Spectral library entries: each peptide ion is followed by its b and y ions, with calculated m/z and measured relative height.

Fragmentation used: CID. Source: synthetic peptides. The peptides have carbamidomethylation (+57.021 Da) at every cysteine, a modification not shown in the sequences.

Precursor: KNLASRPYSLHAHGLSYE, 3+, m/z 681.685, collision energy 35
```text
311.124 <6%> (y2+)
398.156 <2%> (y3+)
509.277 <1%> (b9++)
557.270 <2%> (y10++)
565.819 <3%> (b10++)
568.261 <4%> (y5+)
634.349 <8%> (b11++)
638.801 <4%> (y11++)
670.399 <22%> (b6+)
705.320 <6%> (y6+)
738.397 <19%> (b13++)
767.452 <7%> (b7+)
776.357 <4%> (y7+)
808.894 <8%> (y14++)
823.450 <27%> (b15++)
844.413 <16%> (y15++)
866.966 <9%> (b16++)
900.955 <23%> (y16++)
913.416 <3%> (y8+)
930.516 <3%> (b8+)
948.497 <20%> (b17++)
957.977 <100%> (y17++)
```

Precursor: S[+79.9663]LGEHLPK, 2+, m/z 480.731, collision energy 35
```text
147.113 <7%> (y1+)
244.166 <59%> (y2+)
281.090 <13%> (b2+)
312.179 <2%> (y5++)
338.111 <3%> (b3+)
340.690 <28%> (y6++)
357.250 <23%> (y3+)
359.152 <1%> (b6++)
397.232 <100%> (y7++)
407.678 <2%> (b7++)
467.154 <5%> (b4+)
494.309 <18%> (y4+)
604.213 <14%> (b5+)
623.351 <13%> (y5+)
680.373 <58%> (y6+)
717.297 <51%> (b6+)
814.349 <5%> (b7+)
```

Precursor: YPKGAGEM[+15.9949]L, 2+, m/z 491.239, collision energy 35
```text
261.123 <8%> (b2+)
279.137 <13%> (y2+)
352.174 <2%> (b7++)
389.218 <7%> (b3+)
408.180 <2%> (y3+)
409.707 <31%> (y8++)
425.692 <100%> (b8++)
446.240 <2%> (b4+)
465.201 <5%> (y4+)
517.277 <8%> (b5+)
574.298 <3%> (b6+)
593.260 <6%> (y6+)
703.341 <24%> (b7+)
721.355 <17%> (y7+)
818.408 <12%> (y8+)
850.376 <11%> (b8+)
```

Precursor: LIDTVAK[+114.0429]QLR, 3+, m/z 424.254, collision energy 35
```text
175.119 <3%> (y1+)
227.175 <13%> (b2+)
288.203 <3%> (y2+)
329.703 <6%> (y4++)
342.202 <2%> (b3+)
365.222 <14%> (y5++)
414.756 <8%> (y6++)
416.262 <7%> (y3+)
443.250 <1%> (b4+)
465.280 <9%> (y7++)
522.793 <100%> (y8++)
542.318 <2%> (b5+)
579.336 <20%> (y9++)
613.356 <1%> (b6+)
658.399 <3%> (y4+)
729.437 <5%> (y5+)
```

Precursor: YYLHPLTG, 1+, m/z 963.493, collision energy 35
```text
327.134 <2%> (b2+)
387.224 <9%> (y4+)
440.218 <2%> (b3+)
524.283 <9%> (y5+)
577.277 <100%> (b4+)
637.367 <8%> (y6+)
674.330 <6%> (b5+)
787.414 <32%> (b6+)
800.430 <2%> (y7+)
888.461 <46%> (b7+)
```

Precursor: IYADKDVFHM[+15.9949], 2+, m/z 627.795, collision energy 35
```text
277.155 <41%> (b2+)
303.112 <31%> (y2+)
348.192 <8%> (b3+)
353.674 <7%> (b6++)
396.689 <10%> (y6++)
403.208 <5%> (b7++)
450.181 <25%> (y3+)
454.203 <10%> (y7++)
463.219 <20%> (b4+)
476.742 <7%> (b8++)
489.721 <88%> (y8++)
545.272 <56%> (b9++)
549.249 <29%> (y4+)
571.253 <88%> (y9++)
591.314 <22%> (b5+)
664.276 <31%> (y5+)
706.341 <24%> (b6+)
792.371 <31%> (y6+)
805.409 <20%> (b7+)
907.398 <32%> (y7+)
952.477 <37%> (b8+)
978.435 <100%> (y8+)
1089.536 <27%> (b9+)
1141.498 <7%> (y9+)
```

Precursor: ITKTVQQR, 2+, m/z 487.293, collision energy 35
```text
175.119 <3%> (y1+)
215.139 <11%> (b2+)
272.179 <3%> (b5++)
303.178 <19%> (y2+)
336.208 <4%> (b6++)
343.234 <11%> (b3+)
380.227 <100%> (y6++)
400.237 <2%> (b7++)
431.236 <98%> (y3+)
444.282 <14%> (b4+)
530.305 <41%> (y4+)
543.350 <16%> (b5+)
631.352 <97%> (y5+)
671.409 <3%> (b6+)
759.447 <55%> (y6+)
799.467 <2%> (b7+)
860.495 <8%> (y7+)
```

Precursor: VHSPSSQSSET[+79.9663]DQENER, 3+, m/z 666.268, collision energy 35
```text
209.606 <1%> (y3++)
237.135 <18%> (b2+)
274.127 <1%> (y4++)
298.145 <3%> (b6++)
304.162 <26%> (y2+)
324.167 <14%> (b3+)
338.156 <6%> (y5++)
362.175 <4%> (b7++)
395.670 <11%> (y6++)
405.691 <6%> (b8++)
418.204 <82%> (y3+)
421.219 <3%> (b4+)
449.207 <9%> (b9++)
486.177 <6%> (y7++)
508.251 <21%> (b5+)
513.728 <36%> (b10++)
547.247 <100%> (y4+)
550.698 <6%> (y8++)
594.214 <42%> (y9++)
595.283 <49%> (b6+)
604.235 <41%> (b11++)
637.730 <74%> (y10++)
675.306 <70%> (y5+)
701.760 <5%> (y11++)
723.342 <58%> (b7+)
725.778 <72%> (b13++)
745.276 <17%> (y12++)
788.792 <7%> (y13++)
790.333 <87%> (y6+)
810.374 <40%> (b8+)
837.318 <6%> (y14++)
847.320 <19%> (b15++)
880.834 <25%> (y15++)
897.406 <21%> (b9+)
911.842 <38%> (b16++)
971.347 <39%> (y7+)
1026.449 <21%> (b10+)
1100.389 <7%> (y8+)
1187.421 <9%> (y9+)
1207.463 <1%> (b11+)
1274.453 <8%> (y10+)
1322.490 <6%> (b12+)
```

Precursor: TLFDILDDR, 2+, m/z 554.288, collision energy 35
```text
215.139 <21%> (b2+)
290.146 <8%> (y2+)
362.207 <6%> (b3+)
405.173 <16%> (y3+)
447.222 <13%> (y7++)
477.234 <7%> (b4+)
503.764 <1%> (y8++)
518.257 <31%> (y4+)
590.318 <12%> (b5+)
631.341 <10%> (y5+)
703.403 <8%> (b6+)
746.368 <24%> (y6+)
818.429 <6%> (b7+)
893.436 <100%> (y7+)
```

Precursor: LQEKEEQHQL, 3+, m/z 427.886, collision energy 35
```text
132.102 <2%> (y1+)
242.150 <27%> (b2+)
260.160 <5%> (y2+)
263.143 <2%> (y4++)
327.664 <3%> (y5++)
371.193 <9%> (b3+)
379.190 <5%> (b6++)
397.219 <9%> (y3+)
456.233 <8%> (y7++)
511.749 <58%> (b8++)
520.754 <100%> (y8++)
525.278 <3%> (y4+)
575.778 <78%> (b9++)
584.783 <52%> (y9++)
654.321 <3%> (y5+)
```

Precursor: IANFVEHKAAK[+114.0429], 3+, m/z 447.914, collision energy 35
```text
185.128 <10%> (b2+)
261.156 <2%> (y1+)
299.171 <2%> (b3+)
332.193 <2%> (y2+)
334.696 <3%> (y5++)
399.217 <2%> (y6++)
403.230 <7%> (y3+)
406.208 <1%> (b7++)
470.256 <2%> (b8++)
505.775 <2%> (b9++)
522.285 <12%> (y8++)
531.325 <1%> (y4+)
541.293 <2%> (b10++)
545.308 <1%> (b5+)
579.307 <100%> (y9++)
614.825 <97%> (y10++)
668.384 <2%> (y5+)
```

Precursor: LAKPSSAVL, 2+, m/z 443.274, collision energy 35
```text
132.102 <10%> (y1+)
185.128 <7%> (b2+)
231.170 <8%> (y2+)
313.223 <7%> (b3+)
328.192 <8%> (b7++)
351.213 <2%> (y7++)
377.727 <100%> (b8++)
386.732 <12%> (y8++)
389.239 <4%> (y4+)
410.276 <4%> (b4+)
497.308 <3%> (b5+)
573.324 <16%> (y6+)
584.340 <2%> (b6+)
655.377 <39%> (b7+)
701.419 <17%> (y7+)
754.446 <68%> (b8+)
772.456 <3%> (y8+)
```

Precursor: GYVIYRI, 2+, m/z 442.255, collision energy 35
```text
132.102 <5%> (y1+)
221.092 <34%> (b2+)
288.203 <6%> (y2+)
320.160 <54%> (b3+)
332.213 <17%> (y5++)
376.708 <63%> (b6++)
433.245 <100%> (b4+)
451.266 <49%> (y3+)
564.350 <91%> (y4+)
596.308 <5%> (b5+)
663.419 <53%> (y5+)
752.409 <29%> (b6+)
```